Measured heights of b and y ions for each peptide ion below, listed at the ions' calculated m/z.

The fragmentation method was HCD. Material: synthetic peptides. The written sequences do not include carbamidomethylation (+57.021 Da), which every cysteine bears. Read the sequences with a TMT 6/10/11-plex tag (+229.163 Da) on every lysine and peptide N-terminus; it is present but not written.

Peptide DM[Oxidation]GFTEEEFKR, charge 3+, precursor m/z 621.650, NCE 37
175.119 70 y1
266.692 5 y2^2
340.226 62 y3^2
345.197 55 b1
404.748 92 y4^2
469.269 100 y5^2
492.233 5 b2
532.377 3 y2
533.790 42 y6^2
549.254 17 b3
584.314 14 y7^2
657.848 14 y8^2
679.445 8 y3
686.359 88 y9^2
696.322 12 b4
759.877 11 y10^2
797.370 9 b5
844.916 11 b10^2
926.413 12 b6
937.530 8 y5
1055.455 6 b7
1066.573 5 y6
1167.621 9 y7
1184.498 5 b8
1314.689 2 y8
1371.711 3 y9

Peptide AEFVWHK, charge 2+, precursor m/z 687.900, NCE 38
301.207 34 b1
376.276 100 y1
430.250 75 b2
513.335 84 y2
577.318 83 b3
676.387 84 b4
699.414 44 y3
798.482 12 y4
862.466 27 b5
945.551 9 y5
999.525 8 b6
1074.593 5 y6

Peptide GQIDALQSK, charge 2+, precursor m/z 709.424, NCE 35
287.192 23 b1
376.276 27 y1
388.247 2 y5^2
415.250 54 b2
463.308 42 y2
528.334 17 b3
591.366 32 y3
643.361 100 b4
704.450 19 y4
714.398 42 b5
775.488 46 y5
827.482 27 b6
890.514 21 y6
955.541 18 b7
1003.599 7 y7
1042.573 4 b8
1131.657 2 y8

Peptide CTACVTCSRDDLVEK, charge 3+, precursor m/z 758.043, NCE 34
376.276 40 y1
390.201 30 b1
491.249 10 b2
505.318 40 y2
562.286 20 b3
604.387 30 y3
717.471 50 y4
720.815 20 b10^2
722.316 20 b4
726.372 10 y10^2
778.329 100 b11^2
821.385 30 b5
832.498 20 y5
891.440 10 y13^2
922.432 10 b6
941.964 20 y14^2
947.525 20 y6
948.926 20 b14^2

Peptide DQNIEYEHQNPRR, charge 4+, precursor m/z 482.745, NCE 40
175.119 68 y1
269.816 3 y6^3
335.691 6 y5^2
345.197 43 b1
404.220 34 y6^2
428.273 5 y3
468.742 16 y7^2
473.256 73 b2
550.273 33 y8^2
587.299 100 b3
614.794 22 y9^2
670.374 6 y5
700.383 8 b4
829.425 6 b5

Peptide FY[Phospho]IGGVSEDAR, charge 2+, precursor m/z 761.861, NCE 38
175.119 21 y1
246.156 100 y2
361.183 7 y3
377.239 14 b1
395.688 1 y8^2
490.226 2 y4
577.258 5 y5
620.268 11 b2
676.326 2 y6
733.348 9 y7
790.369 11 y8
847.395 8 b5
903.453 4 y9
946.464 6 b6
1146.483 2 y10
1162.538 1 b8
1277.565 10 b9
1348.602 2 b10

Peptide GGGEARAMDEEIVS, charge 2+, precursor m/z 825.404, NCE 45
205.118 8 y2
287.192 13 b1
344.213 7 b2
401.235 17 b3
414.730 4 b7^2
447.245 1 y4
480.250 6 b8^2
525.250 3 y9^2
530.277 71 b4
537.764 100 b9^2
601.314 27 b5
602.285 33 b10^2
625.290 1 y11^2
666.806 25 b11^2
723.348 3 b12^2
757.415 2 b6
959.493 1 b8
1074.520 10 b9
1120.530 3 y10
1203.562 3 b10
1332.605 3 b11

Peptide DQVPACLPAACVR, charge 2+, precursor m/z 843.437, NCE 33
175.119 21 y1
274.187 4 y2
345.197 58 b1
434.218 3 y3
473.256 100 b2
505.255 3 y4
557.778 1 y10^2
572.324 98 b3
576.292 1 y5
669.377 3 b4
673.345 21 y6
740.414 6 b5
786.429 5 y7
900.445 11 b6
946.460 4 y8
1013.529 12 b7
1017.497 4 y9
1114.550 62 y10
1181.619 2 b9
1213.618 6 y11
1252.656 2 b10
1341.677 6 y12

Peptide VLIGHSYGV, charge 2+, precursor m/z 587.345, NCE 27
175.108 4 y2
329.239 5 b1
338.171 10 y3
375.247 42 b5^2
418.763 100 b6^2
425.203 7 y4
442.323 6 b2
500.295 31 b7^2
528.806 61 b8^2
555.407 10 b3
562.262 4 y5
612.428 25 b4
619.283 4 y6
749.487 17 b5
836.519 9 b6
845.452 1 y8